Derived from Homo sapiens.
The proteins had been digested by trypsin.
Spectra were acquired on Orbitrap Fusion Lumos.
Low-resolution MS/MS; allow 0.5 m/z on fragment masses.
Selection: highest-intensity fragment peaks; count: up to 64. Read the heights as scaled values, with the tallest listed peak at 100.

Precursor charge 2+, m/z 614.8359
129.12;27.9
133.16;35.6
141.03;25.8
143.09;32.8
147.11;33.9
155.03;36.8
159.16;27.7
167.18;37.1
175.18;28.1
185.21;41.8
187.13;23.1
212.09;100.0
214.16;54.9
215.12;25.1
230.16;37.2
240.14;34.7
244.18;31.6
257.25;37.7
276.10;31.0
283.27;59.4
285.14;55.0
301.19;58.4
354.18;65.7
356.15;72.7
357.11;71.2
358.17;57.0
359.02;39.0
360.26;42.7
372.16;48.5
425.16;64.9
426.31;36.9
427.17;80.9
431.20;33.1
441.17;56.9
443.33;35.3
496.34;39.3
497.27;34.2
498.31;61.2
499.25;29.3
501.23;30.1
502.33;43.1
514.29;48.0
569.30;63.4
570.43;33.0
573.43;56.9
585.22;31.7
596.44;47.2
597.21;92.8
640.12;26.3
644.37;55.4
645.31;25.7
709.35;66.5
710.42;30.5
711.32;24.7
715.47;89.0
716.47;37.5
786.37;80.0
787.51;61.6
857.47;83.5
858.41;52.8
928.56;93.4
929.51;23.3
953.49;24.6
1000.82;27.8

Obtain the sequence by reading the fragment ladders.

Precursor m/z 614.8359 at 2+ works out to 1227.657 Da neutral mass.

The y series is read from the C-terminus and starts from water plus a proton (19.018):
y1 175.18: +156.16 = R
y3 431.20: +256.02 = perhaps K/Q + K/Q
y4 502.33: +71.13 = A
y ion 857.47: +355.14 = a gap of unknown composition
From the last y ion to the whole peptide (MH+): 371.19 = a gap of unknown composition

b ladder as read from the N-terminus, with a proton (1.007) as the base:
b2 257.25: +256.24 = perhaps K/Q + K/Q
b3 372.16: +114.91 = D

The steps fix <gap 256.24>D<gap 355.14>A<gap 256.02>R, where a mass stands for residues that they leave open.

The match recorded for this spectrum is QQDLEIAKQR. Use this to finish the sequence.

QQ accounts for the 256.24 gap (calc. 256.117).
LEI accounts for the 355.14 gap (calc. 355.211).
KQ accounts for the 256.02 gap (calc. 256.154).
Calculated mass 1227.657 Da; observed 1227.657 Da.

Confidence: very strong, 98%
Labelled peaks: y1 at 175.18, b2-NH3 at 240.14, b2 at 257.25, y2-H2O at 285.14, b3-H2O at 354.18, b3 at 372.16, y3 at 431.20, y4 at 502.33, y7 at 857.47, y7+i at 858.41